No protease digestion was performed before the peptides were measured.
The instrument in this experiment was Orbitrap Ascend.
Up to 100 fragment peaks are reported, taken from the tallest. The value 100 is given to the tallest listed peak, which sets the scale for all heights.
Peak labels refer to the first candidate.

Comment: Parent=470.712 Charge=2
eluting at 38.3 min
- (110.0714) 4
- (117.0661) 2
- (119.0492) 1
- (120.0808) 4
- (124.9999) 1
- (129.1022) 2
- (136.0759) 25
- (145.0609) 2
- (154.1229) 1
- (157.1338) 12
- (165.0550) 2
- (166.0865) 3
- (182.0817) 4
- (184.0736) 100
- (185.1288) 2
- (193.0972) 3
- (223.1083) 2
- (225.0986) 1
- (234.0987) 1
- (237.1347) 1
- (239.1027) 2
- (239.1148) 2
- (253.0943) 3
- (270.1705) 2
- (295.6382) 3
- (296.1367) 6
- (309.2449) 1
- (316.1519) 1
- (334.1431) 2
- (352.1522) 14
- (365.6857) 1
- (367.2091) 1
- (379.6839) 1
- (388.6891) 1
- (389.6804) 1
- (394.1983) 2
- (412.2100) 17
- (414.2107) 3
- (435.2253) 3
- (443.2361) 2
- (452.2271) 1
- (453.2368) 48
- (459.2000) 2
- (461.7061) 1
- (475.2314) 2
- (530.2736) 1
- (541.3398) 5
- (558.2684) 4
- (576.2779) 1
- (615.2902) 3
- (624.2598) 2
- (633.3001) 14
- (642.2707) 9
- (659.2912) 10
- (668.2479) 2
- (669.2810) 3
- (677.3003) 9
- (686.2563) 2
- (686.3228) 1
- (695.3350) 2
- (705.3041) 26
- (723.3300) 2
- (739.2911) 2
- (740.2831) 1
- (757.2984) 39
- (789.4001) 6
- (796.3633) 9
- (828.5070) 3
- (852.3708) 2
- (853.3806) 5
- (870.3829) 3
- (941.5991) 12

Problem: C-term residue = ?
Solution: Tyrosine, written Y.

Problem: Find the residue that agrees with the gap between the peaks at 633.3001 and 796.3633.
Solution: A difference of 163.0632 is observed; it matches tyrosine (Y), residue mass 163.0633.

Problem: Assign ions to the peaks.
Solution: 110.0714 [immonium H], 117.0661 [a2], 136.0759 [immonium Y], 145.0609 [b2], 182.0817 [y1], 239.1027 [y2], 389.6804 [y7-H2O^2+], 461.7061 [precursor-H2O^2+], 475.2314 [y4], 558.2684 [y5-H2O], 576.2779 [y5], 615.2902 [y6-H2O], 633.3001 [y6], 796.3633 [y7], 853.3806 [y8]

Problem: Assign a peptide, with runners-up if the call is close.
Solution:
1. SGYGTHVGY: firm